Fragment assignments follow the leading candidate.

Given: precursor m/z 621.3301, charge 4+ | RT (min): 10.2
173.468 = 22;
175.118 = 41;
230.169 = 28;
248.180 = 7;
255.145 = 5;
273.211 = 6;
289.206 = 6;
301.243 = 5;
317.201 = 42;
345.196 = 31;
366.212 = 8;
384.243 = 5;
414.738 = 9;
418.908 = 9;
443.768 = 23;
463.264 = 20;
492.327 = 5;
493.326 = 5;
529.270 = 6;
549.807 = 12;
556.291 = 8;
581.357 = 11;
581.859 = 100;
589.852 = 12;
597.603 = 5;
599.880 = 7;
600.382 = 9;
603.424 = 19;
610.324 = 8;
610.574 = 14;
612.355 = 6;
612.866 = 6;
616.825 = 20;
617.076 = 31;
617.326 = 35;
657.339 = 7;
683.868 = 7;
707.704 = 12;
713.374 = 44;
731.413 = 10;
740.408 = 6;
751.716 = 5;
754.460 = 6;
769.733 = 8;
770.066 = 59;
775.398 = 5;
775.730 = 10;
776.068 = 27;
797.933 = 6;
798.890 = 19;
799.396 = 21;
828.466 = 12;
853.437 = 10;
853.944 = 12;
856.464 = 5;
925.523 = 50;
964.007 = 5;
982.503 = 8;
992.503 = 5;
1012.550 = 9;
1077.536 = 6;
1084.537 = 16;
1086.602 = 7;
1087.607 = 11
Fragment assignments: 175.118 y1; 230.169 tag ion; 317.201 a1; 345.196 b1; 418.908 y9^3; 443.768 y6^2; 529.270 y5; 549.807 y8^2; 556.291 b3; 616.825 precursor-H2O^4; 617.076 precursor-NH3^4; 617.326 precursor-NH3^4 13C; 657.339 b4; 683.868 y10-NH3^2; 713.374 y17^3; 740.408 y11-NH3^2; 770.066 b17^3; 798.890 b12^2; 799.396 b12^2 13C; 856.464 y13^2; 964.007 y15^2
Peptide matches:
- [TMT6plex]-DPNTNTNLERPDK[TMT6plex]PAADR | 99%
Modifications: a TMT 6/10/11-plex tag on the N-terminus and a TMT 6/10/11-plex tag on K13; Elemental formula: C98[13C]8H174N30[15N]2O36; Monoisotopic mass: 2481.2978 Da; Share of listed intensity explained: 46%; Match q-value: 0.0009; Protein's organism: Chaetomium thermophilum; Order taken from the database: P2-N3, T6-E9, P11-D12, P14-D17

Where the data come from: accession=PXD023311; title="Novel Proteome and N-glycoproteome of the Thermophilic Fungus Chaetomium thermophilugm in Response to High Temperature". The sample was prepared from Thermochaetoides thermophila. The sample: strain: CGMCC 3.17990; material: mycelium; medium: CCM medium; time: 3 days growth; temperature: 30, 50 and 55 °C mixed in one TMT set; fraction: 10. Protein cleavage by trypsin. Spectra were recorded on Q Exactive Plus using HCD fragmentation.